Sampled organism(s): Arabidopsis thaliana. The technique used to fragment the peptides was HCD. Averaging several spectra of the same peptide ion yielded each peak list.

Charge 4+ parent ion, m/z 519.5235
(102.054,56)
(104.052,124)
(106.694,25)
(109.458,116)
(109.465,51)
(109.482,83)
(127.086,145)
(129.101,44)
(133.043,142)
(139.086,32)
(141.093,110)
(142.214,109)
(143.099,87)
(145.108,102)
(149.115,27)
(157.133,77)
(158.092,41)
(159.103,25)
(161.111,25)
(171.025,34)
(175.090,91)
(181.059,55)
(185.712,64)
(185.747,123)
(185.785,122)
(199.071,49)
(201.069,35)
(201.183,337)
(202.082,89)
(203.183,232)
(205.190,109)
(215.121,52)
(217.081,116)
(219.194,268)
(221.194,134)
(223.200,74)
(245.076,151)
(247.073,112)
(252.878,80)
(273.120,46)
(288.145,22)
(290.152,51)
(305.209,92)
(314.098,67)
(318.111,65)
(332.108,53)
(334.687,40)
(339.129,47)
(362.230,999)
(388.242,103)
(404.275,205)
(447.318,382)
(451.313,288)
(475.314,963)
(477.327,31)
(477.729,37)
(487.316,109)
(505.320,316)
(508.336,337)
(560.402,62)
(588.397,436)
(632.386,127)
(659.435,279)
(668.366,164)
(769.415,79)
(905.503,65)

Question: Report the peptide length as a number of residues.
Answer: 14 residues in total.

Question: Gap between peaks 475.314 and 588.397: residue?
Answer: The match is leucine or isoleucine (L/I): gap 113.083, residue mass 113.084.

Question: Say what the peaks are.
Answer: y1 +K(itraq8) = 451.313 | y2 +G = 508.336 | y3 +C(cam) = 668.366 | y3²⁺ = 334.687 | y4 +T = 769.415 | b1 +(itraq8)-G = 362.230 | b2 +I = 475.314 | b3 +L = 588.397 | b4 +A = 659.435 | b6 +MD = 905.503 | a2 = 447.318 | a3 = 560.402 | internal ES-H2O = 199.071 | internal SN = 202.082 | internal ES = 217.081 | internal DE = 245.076 | internal MD = 247.073 | internal SNA = 273.120 | internal DES-H2O = 314.098 | internal AMD = 318.111 | internal DES = 332.108 | imm. E = 102.054 | imm. M = 104.052 | imm. C(cam) = 133.043 | intact tag = 305.209

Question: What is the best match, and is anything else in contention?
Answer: (itraq8)-GILAMDESNATC(cam)GK(itraq8) (firm, 99%)

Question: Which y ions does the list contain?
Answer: y1, y2, y3 and y4.